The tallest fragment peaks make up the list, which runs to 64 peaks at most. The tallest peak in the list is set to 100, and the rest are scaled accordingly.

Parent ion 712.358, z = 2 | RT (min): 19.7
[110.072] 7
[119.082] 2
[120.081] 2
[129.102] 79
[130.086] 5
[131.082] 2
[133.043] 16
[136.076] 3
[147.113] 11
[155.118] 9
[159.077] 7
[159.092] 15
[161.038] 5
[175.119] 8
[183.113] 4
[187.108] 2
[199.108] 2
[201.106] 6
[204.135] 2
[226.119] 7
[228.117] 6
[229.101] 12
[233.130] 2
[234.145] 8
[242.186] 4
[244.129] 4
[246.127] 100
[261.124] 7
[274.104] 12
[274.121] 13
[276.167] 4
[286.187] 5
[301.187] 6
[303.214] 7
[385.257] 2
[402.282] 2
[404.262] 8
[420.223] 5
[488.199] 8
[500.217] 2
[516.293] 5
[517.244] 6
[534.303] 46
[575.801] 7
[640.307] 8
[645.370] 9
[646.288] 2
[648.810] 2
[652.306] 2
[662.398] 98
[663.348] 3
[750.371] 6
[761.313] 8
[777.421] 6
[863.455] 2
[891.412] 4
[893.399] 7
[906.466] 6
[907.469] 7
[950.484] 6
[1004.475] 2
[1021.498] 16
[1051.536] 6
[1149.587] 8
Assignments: y1 at 147.113, y2 at 303.214, y3 at 404.262, y6 at 663.348, y7 at 750.371, y8 at 863.455, y9 at 950.484, y10 at 1051.536, y11(2+) at 575.801, b2 at 159.077, b3 at 274.104, y1-H2O at 129.102, y1-NH3 at 130.086, y2-NH3 at 286.187, a2 at 131.082
ID: SADVTSLSGSDTRK
Confidence in the match: strong, 90%
Close rivals: none
PTMs: none
Molecular formula: C56H98N18O25
Protein match: Phosphatidylinositol 4-phosphate 3-kinase C2 domain-containing subunit alpha (Pik3c2a, Q61194)
Probable second peptide in the scan: C[+57.0215]LKDEDPYVRK, charge 2, m/z 711.86; its peaks: b2 at 274.121, y3 at 402.282, b4 at 517.244, b5 at 646.288, y5 at 662.398, b6 at 761.313, y6 at 777.421, y7 at 906.466, y8 at 1021.498, y9 at 1149.587

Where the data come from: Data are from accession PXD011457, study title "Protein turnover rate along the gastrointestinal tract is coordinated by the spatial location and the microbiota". Sample: Mus musculus. The peptides result from digestion with trypsin. Ions fragmented via HCD.